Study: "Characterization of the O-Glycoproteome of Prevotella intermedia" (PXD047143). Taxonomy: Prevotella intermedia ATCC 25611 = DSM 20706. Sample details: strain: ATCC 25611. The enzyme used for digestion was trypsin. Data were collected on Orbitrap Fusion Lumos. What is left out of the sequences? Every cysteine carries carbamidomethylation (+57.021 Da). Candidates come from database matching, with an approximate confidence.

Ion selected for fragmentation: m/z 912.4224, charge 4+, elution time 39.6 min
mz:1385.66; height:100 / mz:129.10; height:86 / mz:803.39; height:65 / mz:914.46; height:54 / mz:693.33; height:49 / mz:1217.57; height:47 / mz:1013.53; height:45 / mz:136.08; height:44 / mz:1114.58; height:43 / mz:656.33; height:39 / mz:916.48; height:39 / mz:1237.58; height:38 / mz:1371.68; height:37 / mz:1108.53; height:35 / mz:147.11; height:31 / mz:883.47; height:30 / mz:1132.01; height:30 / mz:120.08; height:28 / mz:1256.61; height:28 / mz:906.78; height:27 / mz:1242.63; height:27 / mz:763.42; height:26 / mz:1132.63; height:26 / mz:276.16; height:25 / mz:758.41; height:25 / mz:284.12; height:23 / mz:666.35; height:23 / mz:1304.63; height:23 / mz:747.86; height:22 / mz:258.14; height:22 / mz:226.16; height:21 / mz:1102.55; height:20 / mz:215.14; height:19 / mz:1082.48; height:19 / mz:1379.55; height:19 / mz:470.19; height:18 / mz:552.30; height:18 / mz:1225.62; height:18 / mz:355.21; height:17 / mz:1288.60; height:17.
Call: SSVNM(+15.99)YDHVNDTPGKPGM(+15.99)TVVPADGELFSSYTAK, very likely, 90%
Modified residues: oxidation on M5 and oxidation on M18
Theoretical neutral mass: 3645.6603 Da
Error: +0.0 ppm
Share of listed intensity explained: 47%
Cleavages seen: 9 of 33
Measured neutral mass: 3645.660 Da
Order taken from the database: S1-T12, P13-V21, G25-E26, S29-A33
Fragment annotation: 120.08 imm F | 129.10 y1-H2O | 136.08 imm Y | 147.11 y1 | 284.12 int. PAD | 470.19 int. PADGE | 656.33 y6 | 693.33 y13 2+ | 803.39 y7 | 916.48 y8 | 1102.55 y10 | 1217.57 y11 | 1288.60 y12 | 1379.55 b12 | 1385.66 y13
Probably mixed in: KPFYNITEDEKEQTVTFNYLEK/3 at m/z 912.79, with 226.16 b2 | 276.16 y2 | 552.30 y4 | 666.35 y5 | 763.42 b6 | 914.46 y7 | 1013.53 y8 | 1108.53 b9 | 1114.58 y9 | 1237.58 b10 | 1242.63 y10 | 1371.68 y11